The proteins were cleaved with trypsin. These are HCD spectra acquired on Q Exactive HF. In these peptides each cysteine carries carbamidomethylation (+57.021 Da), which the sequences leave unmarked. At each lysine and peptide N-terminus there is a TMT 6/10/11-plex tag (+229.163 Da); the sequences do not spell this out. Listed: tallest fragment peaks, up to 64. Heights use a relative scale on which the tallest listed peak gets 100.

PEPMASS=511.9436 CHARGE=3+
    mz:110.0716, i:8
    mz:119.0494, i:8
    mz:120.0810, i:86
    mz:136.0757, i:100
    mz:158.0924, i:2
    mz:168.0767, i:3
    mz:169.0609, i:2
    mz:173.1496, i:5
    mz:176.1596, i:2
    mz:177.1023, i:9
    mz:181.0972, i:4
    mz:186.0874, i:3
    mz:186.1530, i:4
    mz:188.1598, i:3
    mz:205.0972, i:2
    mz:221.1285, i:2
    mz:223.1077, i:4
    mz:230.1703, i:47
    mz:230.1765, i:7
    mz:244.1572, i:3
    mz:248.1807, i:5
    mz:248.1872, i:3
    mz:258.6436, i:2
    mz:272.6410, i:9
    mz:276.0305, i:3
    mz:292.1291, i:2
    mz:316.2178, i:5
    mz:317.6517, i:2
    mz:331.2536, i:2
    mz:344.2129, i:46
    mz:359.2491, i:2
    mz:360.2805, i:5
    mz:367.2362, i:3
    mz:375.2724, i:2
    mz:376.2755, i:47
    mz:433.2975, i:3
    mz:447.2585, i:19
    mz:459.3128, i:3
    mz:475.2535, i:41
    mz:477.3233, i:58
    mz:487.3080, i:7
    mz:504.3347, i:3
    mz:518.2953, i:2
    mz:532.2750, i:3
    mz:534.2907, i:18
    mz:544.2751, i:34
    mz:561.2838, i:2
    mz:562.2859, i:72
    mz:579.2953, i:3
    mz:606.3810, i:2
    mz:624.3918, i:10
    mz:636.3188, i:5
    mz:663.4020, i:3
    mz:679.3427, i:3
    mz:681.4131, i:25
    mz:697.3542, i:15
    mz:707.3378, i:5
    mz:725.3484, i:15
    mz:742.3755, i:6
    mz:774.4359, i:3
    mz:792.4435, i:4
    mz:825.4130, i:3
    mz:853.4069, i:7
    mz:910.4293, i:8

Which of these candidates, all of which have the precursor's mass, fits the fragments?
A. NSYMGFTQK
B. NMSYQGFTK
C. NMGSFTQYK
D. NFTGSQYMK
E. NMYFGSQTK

Chosen: B (NMSYQGFTK). The matched b and y ions number 4 for A, 10 for B, 4 for C, 2 for D and 4 for E.

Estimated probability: 0.99
Annotated peaks: y1 376.2755, y2 477.3233, y3 624.3918, y4 681.4131, b1 344.2129, b2 475.2535, b3 562.2859, b4 725.3484, b5 853.4069, b6 910.4293, y1-17 359.2491, y2-18 459.3128, y3-18 606.3810, y4-18 663.4020, y5-17 792.4435, b3-18 544.2751, b4-18 707.3378, a1 316.2178, a2 447.2585, a3 534.2907, a4 697.3542, a5 825.4130, QG-28 internal 158.0924, GF-28 internal 177.1023, QG internal 186.0874, GF internal 205.0972, YQ internal 292.1291, F immonium 120.0810, Y immonium 136.0757, tag ion 230.1703